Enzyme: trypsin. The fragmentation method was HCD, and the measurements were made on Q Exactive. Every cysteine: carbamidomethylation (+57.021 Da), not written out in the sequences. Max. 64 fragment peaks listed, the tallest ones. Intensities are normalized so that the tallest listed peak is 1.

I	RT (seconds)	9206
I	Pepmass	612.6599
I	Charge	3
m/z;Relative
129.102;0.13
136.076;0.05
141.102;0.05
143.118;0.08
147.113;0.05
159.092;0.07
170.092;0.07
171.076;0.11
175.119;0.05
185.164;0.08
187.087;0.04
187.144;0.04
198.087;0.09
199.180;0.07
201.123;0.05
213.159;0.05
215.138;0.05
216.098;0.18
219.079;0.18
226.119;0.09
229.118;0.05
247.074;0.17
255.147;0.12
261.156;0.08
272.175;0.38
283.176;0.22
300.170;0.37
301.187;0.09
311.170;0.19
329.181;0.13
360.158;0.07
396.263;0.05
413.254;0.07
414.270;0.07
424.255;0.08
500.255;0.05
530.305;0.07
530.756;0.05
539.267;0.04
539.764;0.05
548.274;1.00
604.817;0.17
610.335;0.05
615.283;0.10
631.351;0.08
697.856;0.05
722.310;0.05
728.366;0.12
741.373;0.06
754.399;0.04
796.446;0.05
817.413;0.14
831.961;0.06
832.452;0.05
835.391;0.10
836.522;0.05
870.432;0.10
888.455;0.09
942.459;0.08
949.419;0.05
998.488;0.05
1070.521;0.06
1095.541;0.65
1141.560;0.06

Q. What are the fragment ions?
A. y1+ 147.113, y2+ 261.156, y7+ 870.432, y8+ 998.488, y9+ 1095.541, y9++ 548.274, y10++ 604.817, y11++ 697.856, y12++ 754.399, b3+ 216.098, b4+ 329.181, y1-H2O+ 129.102, y9-H2O++ 539.267, y9-NH3++ 539.764, b3-H2O+ 198.087, b4-H2O+ 311.170, b5-H2O+ 424.255, b6-H2O+ 610.335, a4+ 301.187, internal-TL-CO 187.144, internal-TL 215.138, internal-PQ 226.119, internal-LW-CO 272.175, internal-LW 300.170, internal-LLW 413.254, internal-PQETHE 722.310, imm. W 159.092

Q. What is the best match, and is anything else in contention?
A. {"GGTLLWIPQETHEINK": 0.99}
Likely also present: VKPGNLVGAIAGETGLQGR/3 at m/z 613.01, with y1+ 175.119, y5+ 530.305, y6+ 631.351, y8+ 817.413, y9+ 888.455